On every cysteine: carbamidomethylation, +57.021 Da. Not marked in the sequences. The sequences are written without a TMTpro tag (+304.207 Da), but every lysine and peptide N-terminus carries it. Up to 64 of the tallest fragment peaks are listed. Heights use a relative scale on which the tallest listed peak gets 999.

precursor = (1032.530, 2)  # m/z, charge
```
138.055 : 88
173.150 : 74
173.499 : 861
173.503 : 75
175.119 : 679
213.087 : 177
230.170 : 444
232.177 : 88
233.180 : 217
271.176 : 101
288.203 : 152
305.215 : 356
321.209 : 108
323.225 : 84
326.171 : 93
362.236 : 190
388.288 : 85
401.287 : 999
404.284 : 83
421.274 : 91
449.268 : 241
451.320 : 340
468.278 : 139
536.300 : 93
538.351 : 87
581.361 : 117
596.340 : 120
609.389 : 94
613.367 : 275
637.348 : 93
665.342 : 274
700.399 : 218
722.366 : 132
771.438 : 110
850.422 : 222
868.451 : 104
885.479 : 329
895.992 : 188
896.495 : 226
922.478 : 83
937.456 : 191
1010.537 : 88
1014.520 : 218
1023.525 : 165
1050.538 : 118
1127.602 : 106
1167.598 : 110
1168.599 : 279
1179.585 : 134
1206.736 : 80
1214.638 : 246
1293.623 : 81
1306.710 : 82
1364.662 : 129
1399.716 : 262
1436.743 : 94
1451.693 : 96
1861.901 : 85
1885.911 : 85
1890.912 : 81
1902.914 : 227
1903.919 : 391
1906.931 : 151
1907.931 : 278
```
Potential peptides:
1. GSSEGQSLENASPDILR (99%)
Theoretical neutral mass: 2063.0456 Da; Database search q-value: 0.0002
Fragment assignments:
  401.287 y3
  175.119 y1
  305.215 intact tag
  885.479 y8
  613.367 y5
  665.342 b4
  1399.716 y13
  1214.638 y11
  449.268 b2
  850.422 b6
  700.399 y6
  1014.520 y9
  937.456 b7
  362.236 b1
  213.087 internal PD
  1023.525 precursor-H2O 2+
  288.203 y2
  1179.585 b9
  722.366 b5
  1364.662 b11
  596.340 y5-NH3
  1050.538 b8
  771.438 y7
  1127.602 y10
  868.451 y8-NH3
  271.176 y2-NH3
  1451.693 b12
  536.300 b3
  637.348 a4
  326.171 internal PDI
  421.274 a2
  1293.623 b10

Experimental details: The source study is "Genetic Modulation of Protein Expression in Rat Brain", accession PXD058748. Source species: Rattus norvegicus. The sample: material: whole brain. Digestion enzyme: trypsin. Mass spectrometer Orbitrap Fusion, fragmentation HCD.